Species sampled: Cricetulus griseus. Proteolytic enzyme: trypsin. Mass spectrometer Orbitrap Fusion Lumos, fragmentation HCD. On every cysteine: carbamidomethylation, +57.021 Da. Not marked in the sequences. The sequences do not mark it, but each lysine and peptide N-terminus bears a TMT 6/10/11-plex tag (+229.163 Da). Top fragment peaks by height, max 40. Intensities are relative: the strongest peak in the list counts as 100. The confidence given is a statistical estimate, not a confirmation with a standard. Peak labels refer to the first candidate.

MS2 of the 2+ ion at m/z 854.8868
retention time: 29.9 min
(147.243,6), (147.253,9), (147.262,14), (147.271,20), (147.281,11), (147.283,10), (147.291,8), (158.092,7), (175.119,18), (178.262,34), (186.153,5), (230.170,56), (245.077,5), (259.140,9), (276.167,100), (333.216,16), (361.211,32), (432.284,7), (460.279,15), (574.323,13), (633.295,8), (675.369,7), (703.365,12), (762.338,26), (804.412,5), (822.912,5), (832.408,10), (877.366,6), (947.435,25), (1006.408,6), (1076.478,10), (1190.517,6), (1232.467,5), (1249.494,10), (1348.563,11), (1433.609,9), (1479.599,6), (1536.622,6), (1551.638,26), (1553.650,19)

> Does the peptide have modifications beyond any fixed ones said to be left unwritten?
No modifications to list.

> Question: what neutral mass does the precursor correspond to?
1707.759 Da, obtained as 2 × (m/z − 1.00728).

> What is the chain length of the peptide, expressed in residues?
12 residues in total.

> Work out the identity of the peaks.
- 158.092: y_1-NH3
- 175.119: y_1
- 230.170: tag ion
- 245.077: ED internal
- 259.140: y_2-NH3
- 276.167: y_2
- 333.216: a_1
- 361.211: b_1
- 432.284: a_2
- 460.279: b_2
- 574.323: b_3
- 633.295: y_5
- 675.369: a_4
- 703.365: b_4
- 762.338: y_6
- 804.412: a_5
- 832.408: b_5
- 877.366: y_7
- 947.435: b_6
- 1006.408: y_8
- 1076.478: b_7
- 1190.517: b_8
- 1232.467: y_10-NH3
- 1249.494: y_10
- 1348.563: y_11
- 1433.609: b_10

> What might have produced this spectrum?
MVNEEDENQDTR, probability 99%

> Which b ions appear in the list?
b1, b2, b3, b4, b5, b6, b7, b8 and b10.

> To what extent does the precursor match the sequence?
Calc. m/z 854.8859, error +1.0 ppm.

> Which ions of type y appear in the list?
y1, y2, y5, y6, y7, y8, y10 and y11.